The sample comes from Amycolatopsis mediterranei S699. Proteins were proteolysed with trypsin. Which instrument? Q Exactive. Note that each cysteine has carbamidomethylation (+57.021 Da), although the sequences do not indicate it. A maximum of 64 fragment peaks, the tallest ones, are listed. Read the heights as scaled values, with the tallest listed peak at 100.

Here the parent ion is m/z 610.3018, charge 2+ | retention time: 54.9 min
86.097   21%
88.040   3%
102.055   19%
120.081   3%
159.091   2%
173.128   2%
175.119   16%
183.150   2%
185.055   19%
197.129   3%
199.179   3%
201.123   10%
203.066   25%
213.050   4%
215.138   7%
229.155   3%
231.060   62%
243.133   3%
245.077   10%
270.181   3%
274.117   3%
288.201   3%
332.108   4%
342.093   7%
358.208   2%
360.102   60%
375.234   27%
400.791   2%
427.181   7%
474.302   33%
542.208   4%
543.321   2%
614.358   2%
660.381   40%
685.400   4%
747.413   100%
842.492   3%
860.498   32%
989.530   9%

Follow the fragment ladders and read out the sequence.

The precursor appears at m/z 610.3018 with charge 2+; its neutral mass is 1218.589 Da.

From the C-terminus, the y series, with water plus one proton (19.018) as its origin:
y1 175.119: +156.101 = R
y2 288.201: +113.082 = L/I
y3 375.234: +87.033 = S
y4 474.302: +99.068 = V
y5 660.381: +186.079 = W
y6 747.413: +87.032 = S
y7 860.498: +113.085 = L/I
y8 989.530: +129.032 = E
From the last y ion to the whole peptide (MH+): 230.07 = a mass that would fit D + D

The b series is read from the N-terminus and starts from a proton (1.007):
b2 231.060: +230.053 = a mass that would fit D + D
b3 360.102: +129.042 = E

Reading, N- to C-terminus: <gap 230.053>ELSWVSLR (unresolved stretches are given as masses). L is written for L/I.

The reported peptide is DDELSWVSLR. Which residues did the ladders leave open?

- DD: calculated 230.054, observed 230.053
Total: 1218.588 Da calculated, 1218.589 Da from the precursor.

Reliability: near certain, 99%
Assignments:
86.097	L/I immonium
88.040	a1
102.055	E immonium
159.091	W immonium
173.128	int. LS-28
175.119	y1
201.123	int. LS
203.066	a2
213.050	b2-18
215.138	int. EL-28
231.060	b2
243.133	int. EL
245.077	int. DE
274.117	int. SW
288.201	y2
332.108	a3
342.093	b3-18
358.208	y3-17
360.102	b3
375.234	y3
474.302	y4
542.208	b5-18
660.381	y5
747.413	y6
842.492	y7-18
860.498	y7
989.530	y8